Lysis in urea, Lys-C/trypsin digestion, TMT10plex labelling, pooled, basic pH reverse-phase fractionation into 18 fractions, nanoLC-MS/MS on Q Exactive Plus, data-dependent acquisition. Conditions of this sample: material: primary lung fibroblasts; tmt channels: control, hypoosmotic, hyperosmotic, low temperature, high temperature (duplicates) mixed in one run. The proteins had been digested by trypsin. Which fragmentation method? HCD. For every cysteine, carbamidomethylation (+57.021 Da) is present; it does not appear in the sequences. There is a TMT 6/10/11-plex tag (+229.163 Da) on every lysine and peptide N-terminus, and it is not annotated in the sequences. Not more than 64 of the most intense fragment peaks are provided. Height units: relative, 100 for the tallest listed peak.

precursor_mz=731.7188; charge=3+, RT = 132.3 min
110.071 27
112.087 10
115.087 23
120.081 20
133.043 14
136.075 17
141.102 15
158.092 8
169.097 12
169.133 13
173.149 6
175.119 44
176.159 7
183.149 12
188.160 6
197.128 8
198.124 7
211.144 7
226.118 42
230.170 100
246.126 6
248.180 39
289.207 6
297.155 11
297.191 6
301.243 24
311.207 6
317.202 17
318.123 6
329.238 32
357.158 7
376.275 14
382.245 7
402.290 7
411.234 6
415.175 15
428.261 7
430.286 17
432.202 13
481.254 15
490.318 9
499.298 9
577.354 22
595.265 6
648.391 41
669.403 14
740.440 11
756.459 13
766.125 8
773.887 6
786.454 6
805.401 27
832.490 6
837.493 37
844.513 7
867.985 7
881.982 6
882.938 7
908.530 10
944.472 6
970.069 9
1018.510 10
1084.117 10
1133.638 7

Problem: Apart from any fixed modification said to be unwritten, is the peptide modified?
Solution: No, there is none to report.

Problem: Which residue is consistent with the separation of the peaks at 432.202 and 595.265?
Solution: The interval measures 163.063 and matches tyrosine (Y), residue mass 163.063.

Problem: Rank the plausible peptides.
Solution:
1) SLFAPVCLDRPIYPCR (prob. 99%)

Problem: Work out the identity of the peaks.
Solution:
112.09,Imm-R-NH3
120.08,Imm-F
133.04,Imm-C(cam)
136.08,Imm-Y
158.09,y1-NH3
175.12,y1
230.17,cleaved tag
289.21,a1
317.20,b1
318.12,y2-NH3
357.16,PVC internal
402.29,a2
415.18,y3-NH3
430.29,b2
432.20,y3
481.25,y7++
577.35,b3
595.27,y4
648.39,b4
805.40,y6
844.51,b6
944.47,y7-NH3